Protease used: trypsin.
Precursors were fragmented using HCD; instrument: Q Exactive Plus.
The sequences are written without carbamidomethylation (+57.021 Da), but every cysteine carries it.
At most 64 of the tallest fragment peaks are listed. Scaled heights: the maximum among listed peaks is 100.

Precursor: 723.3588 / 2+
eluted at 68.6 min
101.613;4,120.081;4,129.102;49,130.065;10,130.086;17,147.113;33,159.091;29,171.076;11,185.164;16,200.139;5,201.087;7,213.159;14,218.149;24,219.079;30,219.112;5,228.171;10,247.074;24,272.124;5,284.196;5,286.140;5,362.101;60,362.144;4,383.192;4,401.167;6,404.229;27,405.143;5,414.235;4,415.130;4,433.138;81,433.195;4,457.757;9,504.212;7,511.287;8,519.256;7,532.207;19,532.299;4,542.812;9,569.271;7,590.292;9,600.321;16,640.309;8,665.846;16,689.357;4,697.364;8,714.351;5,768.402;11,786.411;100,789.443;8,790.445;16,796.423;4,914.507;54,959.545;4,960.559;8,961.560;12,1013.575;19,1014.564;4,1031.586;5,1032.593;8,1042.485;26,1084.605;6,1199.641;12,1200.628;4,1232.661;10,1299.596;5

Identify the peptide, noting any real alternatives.
* DMDAVKPVADWAK, 99%

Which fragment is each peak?
147.113 y1+ | 218.149 y2+ | 404.229 y3+ | 519.256 y4+ | 590.292 y5+ | 689.357 y6+ | 786.411 y7+ | 914.507 y8+ | 457.757 y8++ | 1013.575 y9+ | 1084.605 y10+ | 542.812 y10++ | 1199.641 y11+ | 600.321 y11++ | 665.846 y12++ | 247.074 b2+ | 362.101 b3+ | 433.138 b4+ | 532.207 b5+ | 1042.485 b10+ | 1299.596 b12+ | 129.102 y1-H2O+ | 130.086 y1-NH3+ | 200.139 y2-H2O+ | 768.402 y7-H2O+ | 415.130 b4-H2O+ | 219.079 a2+ | 405.143 a4+ | 504.212 a5+ | 714.351 prec-H2O++ | 228.171 int(VK) | 286.140 int(DAV) | 383.192 int(PVAD) | 414.235 int(DAVK) | 569.271 int(PVADW) | 640.309 int(PVADWA) | 159.091 immonium W

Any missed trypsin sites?
It has none.